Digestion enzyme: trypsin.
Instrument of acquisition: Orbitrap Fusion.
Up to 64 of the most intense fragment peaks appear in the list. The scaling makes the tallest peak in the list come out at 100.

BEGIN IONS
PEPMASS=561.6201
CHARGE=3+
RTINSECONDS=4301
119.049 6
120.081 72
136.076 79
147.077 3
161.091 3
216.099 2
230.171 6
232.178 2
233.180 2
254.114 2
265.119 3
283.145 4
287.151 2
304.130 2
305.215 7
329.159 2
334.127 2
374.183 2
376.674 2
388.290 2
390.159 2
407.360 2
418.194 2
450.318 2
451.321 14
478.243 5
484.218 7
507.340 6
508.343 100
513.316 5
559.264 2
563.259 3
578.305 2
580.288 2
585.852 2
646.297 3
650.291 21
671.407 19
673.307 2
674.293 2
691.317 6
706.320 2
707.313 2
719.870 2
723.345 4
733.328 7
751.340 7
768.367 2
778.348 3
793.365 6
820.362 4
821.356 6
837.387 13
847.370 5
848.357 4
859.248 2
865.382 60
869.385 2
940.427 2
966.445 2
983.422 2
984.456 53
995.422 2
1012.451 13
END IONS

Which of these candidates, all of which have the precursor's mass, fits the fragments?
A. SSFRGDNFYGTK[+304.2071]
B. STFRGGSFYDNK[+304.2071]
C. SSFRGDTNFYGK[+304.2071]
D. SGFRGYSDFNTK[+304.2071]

Option C, SSFRGDTNFYGK[+304.2071]. Number of matched b and y ions: 3 for A, 1 for B, 8 for C and 1 for D.

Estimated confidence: 0.99
Annotated peaks:
120.081 → immonium F
136.076 → immonium Y
147.077 → a2
216.099 → internal TN
304.130 → b3-H2O
305.215 → tag ion
329.159 → internal RGD
451.321 → y1
478.243 → b4
508.343 → y2
650.291 → b6
671.407 → y3
723.345 → a7
733.328 → b7-H2O
751.340 → b7
837.387 → a8
847.370 → b8-H2O
848.357 → b8-NH3
865.382 → b8
984.456 → a9
995.422 → b9-NH3
1012.451 → b9